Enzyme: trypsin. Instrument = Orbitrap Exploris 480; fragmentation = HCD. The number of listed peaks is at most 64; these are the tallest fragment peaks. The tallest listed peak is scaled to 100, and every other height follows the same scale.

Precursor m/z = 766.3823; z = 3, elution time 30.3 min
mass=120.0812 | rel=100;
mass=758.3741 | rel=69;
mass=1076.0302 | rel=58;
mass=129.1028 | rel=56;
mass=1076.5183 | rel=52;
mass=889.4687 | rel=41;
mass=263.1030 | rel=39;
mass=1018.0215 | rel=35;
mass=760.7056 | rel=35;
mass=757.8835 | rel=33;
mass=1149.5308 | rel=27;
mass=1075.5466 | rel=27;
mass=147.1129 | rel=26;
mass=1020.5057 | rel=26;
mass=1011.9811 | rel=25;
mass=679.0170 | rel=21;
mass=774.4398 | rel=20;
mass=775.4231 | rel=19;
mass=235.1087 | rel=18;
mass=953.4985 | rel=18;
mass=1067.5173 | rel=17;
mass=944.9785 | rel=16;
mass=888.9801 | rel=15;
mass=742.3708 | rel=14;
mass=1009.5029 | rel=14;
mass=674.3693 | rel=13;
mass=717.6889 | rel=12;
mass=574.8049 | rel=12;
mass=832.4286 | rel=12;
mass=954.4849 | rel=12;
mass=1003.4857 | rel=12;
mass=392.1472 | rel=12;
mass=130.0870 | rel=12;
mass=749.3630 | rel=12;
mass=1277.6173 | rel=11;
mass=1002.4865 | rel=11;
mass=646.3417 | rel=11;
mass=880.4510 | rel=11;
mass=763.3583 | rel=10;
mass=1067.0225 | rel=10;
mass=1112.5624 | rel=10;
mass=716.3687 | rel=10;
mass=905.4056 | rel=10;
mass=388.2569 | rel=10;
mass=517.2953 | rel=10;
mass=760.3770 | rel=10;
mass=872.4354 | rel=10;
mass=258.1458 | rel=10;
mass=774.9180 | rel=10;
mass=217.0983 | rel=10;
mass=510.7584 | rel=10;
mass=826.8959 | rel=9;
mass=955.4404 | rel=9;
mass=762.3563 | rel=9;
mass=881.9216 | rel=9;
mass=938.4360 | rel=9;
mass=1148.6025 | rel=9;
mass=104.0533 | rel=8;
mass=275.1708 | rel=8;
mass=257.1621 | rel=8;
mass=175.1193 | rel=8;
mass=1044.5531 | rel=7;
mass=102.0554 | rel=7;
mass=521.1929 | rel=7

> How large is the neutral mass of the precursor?
With 1.00728 as the proton mass, (m/z − 1.00728) × 3 = 2296.125 Da.

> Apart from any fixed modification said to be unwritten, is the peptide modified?
No modification to report.

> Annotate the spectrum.
147.1129 y1 +K
275.1708 y2 +Q
388.2569 y3 +L
517.2953 y4 +E
646.3417 y5 +E
774.4398 y6 +K
889.4687 y7 +D
1020.5057 y8 +M
510.7584 y8^2+
1148.6025 y9 +K
574.8049 y9^2+
774.9180 y12^2+ +RLM
832.4286 y13^2+ +D
888.9801 y14^2+ +L
953.4985 y15^2+ +E
1018.0215 y16^2+ +E
679.0170 y16^3+
1075.5466 y17^2+ +D
263.1030 b2 +FD
392.1472 b3 +E
521.1929 b4 +E
905.4056 b7 +LDR
1149.5308 b9 +LM
1277.6173 b10 +K
762.3563 b12^2+ +MD
955.4404 b15^2+ +KEE
1011.9811 b16^2+ +L
129.1028 y1-H2O
130.0870 y1-NH3
257.1621 y2-H2O
258.1458 y2-NH3
872.4354 y7-NH3
1002.4865 y8-H2O
1003.4857 y8-NH3
880.4510 y14-NH3^2+
944.9785 y15-NH3^2+
1009.5029 y16-NH3^2+
881.9216 b14-H2O^2+
1067.0225 b17-H2O^2+
235.1087 a2
760.3770 prec-H2O^3+
760.7056 prec-NH3^3+
102.0554 imm. E
104.0533 imm. M
120.0812 imm. F
1067.5173 b17-H2O^2+ isotope

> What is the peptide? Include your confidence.
FDEELDRLMKMDKEELQK
ID confidence: 99%